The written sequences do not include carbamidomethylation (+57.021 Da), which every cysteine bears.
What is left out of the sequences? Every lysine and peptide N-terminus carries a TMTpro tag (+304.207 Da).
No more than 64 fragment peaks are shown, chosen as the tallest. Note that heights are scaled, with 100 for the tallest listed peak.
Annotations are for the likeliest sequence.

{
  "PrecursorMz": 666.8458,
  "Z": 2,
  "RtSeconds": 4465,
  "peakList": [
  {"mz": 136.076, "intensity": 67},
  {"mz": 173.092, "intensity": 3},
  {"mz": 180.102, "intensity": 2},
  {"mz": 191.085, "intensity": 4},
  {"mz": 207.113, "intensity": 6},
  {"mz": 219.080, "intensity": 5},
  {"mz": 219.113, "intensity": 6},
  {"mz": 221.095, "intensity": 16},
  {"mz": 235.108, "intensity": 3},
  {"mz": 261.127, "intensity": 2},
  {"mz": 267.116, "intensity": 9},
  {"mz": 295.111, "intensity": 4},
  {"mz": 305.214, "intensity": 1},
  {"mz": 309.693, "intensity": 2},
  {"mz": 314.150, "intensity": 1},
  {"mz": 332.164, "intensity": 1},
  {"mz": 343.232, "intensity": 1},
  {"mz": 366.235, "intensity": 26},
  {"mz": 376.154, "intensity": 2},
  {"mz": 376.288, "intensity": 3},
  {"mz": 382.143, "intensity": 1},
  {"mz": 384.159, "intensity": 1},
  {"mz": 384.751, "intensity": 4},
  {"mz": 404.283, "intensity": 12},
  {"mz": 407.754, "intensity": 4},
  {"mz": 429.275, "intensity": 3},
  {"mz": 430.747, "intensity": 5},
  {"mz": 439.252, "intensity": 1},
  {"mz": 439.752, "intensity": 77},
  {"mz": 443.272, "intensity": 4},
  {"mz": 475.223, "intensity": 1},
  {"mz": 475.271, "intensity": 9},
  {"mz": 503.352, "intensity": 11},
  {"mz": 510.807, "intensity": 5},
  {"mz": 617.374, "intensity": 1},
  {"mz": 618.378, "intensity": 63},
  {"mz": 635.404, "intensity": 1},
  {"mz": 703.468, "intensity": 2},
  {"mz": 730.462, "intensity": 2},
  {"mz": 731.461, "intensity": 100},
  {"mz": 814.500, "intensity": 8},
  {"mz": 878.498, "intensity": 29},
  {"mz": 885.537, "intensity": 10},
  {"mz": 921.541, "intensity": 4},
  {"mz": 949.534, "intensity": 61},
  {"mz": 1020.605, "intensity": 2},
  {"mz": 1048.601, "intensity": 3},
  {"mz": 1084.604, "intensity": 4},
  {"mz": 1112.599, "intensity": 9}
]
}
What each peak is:
immonium Y	136.08
M[Oxidation]A-CO internal	191.09
AY-CO internal	207.11
M[Oxidation]A internal	219.08
y2	221.10
AY internal	235.11
LM[Oxidation] internal	261.13
YM-CO internal	267.12
YM internal	295.11
cleaved tag	305.21
LM[Oxidation]A internal	332.16
DLM[Oxidation] internal	376.15
a1	376.29
M[Oxidation]AY internal	382.14
y3	384.16
b1	404.28
VDLM[Oxidation] internal	475.22
b2	503.35
b3	618.38
a4	703.47
b4	731.46
b5-CH4SO	814.50
b5	878.50
b6-CH4SO	885.54
a6	921.54
b6	949.53
b7-CH4SO	1048.60
a7	1084.60
b7	1112.60
Likeliest peptide: VVDLM[Oxidation]AYMA
Estimated confidence: secure
Mods: oxidation on M5 | Molecular formula: C53[13C]7H98N10[15N]2O17S2 | Precursor error: -1.5 ppm | Share of listed intensity explained: 74% | Bond coverage: 7 of 8 | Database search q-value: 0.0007 | Measured neutral mass: 1331.677 Da | Peptide ends: one end was not made by the enzyme | Order taken from the database: M8-A9

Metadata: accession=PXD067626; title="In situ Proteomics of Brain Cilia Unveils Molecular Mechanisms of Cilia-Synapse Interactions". Organism of origin: Mus musculus. Conditions of this sample: extract: streptavidin-enriched biotinylated proteins; fraction: fraction 8. Enzyme used for proteolysis: trypsin. For these spectra the fragmentation method was HCD.